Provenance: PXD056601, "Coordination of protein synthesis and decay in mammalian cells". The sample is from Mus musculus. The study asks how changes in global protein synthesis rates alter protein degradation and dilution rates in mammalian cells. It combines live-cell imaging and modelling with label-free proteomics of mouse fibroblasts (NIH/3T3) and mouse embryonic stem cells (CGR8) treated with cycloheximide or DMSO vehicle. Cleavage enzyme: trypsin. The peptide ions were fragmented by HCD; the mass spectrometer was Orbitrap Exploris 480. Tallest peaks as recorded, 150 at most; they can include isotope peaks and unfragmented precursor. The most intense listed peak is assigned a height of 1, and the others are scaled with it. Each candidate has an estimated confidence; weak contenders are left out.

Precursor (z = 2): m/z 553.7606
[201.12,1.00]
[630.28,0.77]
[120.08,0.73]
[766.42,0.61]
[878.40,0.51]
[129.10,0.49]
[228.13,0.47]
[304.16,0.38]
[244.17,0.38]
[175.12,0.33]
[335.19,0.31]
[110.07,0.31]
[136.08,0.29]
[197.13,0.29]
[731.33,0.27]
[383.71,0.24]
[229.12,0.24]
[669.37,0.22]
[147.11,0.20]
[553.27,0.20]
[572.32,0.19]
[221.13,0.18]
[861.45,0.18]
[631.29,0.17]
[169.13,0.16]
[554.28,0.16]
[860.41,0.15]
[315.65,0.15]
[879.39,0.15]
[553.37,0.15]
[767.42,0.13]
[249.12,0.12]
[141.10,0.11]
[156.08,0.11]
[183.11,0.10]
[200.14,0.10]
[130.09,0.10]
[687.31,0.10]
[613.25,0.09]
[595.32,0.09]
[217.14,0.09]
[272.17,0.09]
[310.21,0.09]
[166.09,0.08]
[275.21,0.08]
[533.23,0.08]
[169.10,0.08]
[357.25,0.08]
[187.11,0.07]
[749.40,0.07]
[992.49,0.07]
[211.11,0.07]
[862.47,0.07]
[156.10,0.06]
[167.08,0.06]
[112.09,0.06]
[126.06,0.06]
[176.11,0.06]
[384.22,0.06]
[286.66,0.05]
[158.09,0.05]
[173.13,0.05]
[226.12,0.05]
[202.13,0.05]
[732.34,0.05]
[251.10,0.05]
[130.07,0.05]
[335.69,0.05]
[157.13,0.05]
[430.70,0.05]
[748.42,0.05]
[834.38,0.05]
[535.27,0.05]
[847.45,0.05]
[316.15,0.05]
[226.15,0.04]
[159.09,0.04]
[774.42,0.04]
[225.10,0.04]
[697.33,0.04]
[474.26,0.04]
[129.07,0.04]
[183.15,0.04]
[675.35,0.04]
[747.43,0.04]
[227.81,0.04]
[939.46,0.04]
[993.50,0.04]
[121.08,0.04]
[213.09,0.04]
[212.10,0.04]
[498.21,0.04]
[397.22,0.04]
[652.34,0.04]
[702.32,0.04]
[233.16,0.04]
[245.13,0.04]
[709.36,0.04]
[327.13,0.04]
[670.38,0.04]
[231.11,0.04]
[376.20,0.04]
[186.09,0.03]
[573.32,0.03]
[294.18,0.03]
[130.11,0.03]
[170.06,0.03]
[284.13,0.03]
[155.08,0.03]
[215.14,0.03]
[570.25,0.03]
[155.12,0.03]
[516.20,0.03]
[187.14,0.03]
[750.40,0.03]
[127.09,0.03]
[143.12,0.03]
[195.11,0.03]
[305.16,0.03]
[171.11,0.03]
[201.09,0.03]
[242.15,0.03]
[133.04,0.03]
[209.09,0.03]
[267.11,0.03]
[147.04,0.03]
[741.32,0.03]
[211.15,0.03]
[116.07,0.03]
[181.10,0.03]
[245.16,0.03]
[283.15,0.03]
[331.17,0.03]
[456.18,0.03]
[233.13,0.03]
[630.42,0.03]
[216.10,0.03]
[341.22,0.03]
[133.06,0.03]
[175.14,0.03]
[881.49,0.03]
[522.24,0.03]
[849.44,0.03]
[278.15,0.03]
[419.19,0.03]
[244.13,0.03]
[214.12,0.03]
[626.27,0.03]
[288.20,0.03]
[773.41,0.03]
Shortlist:
  DIFTPNDER	99%
Error: +2.4 ppm
Backbone bonds with an ion: 7 of 8
Taxon: Mus musculus
Explained peaks:
- 175.12: y1
- 304.16: y2
- 419.19: y3
- 533.23: y4
- 630.28: y5
- 315.65: y5++
- 731.33: y6
- 878.40: y7
- 229.12: b2
- 158.09: y1-NH3
- 516.20: y4-NH3
- 613.25: y5-NH3
- 430.70: y7-H2O++
- 211.11: b2-H2O
- 201.12: a2
- 327.13: internal PND
- 456.18: internal PNDE
- 112.09: R-NH3 immonium
- 120.08: F immonium
- 121.08: F immonium isotope
- 202.13: a2 isotope
- 305.16: y2 isotope
- 316.15: y5++ isotope
- 631.29: y5 isotope
- 732.34: y6 isotope